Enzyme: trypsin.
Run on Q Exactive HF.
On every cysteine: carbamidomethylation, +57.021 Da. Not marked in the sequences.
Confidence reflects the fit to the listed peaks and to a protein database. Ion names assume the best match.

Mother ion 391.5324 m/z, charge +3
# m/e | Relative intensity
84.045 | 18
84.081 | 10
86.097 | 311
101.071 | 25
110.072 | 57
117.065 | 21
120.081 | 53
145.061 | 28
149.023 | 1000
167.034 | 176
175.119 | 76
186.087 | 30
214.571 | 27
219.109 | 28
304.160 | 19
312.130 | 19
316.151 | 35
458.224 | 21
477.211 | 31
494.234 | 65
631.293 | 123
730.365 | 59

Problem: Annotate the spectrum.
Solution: y1+ +R at 175.119 | y2+ +E at 304.160 | y3+ +W(kyn) at 494.234 | y4+ +H at 631.293 | y4++ at 316.151 | y5+ +V at 730.365 | y7++ +GQ at 458.224 | y3-NH3+ at 477.211 | E-H2O immonium at 84.045 | L/I immonium at 86.097 | Q immonium at 101.071 | H immonium at 110.072

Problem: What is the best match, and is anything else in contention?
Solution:
* IGSGQVHW(kyn)ER, 90%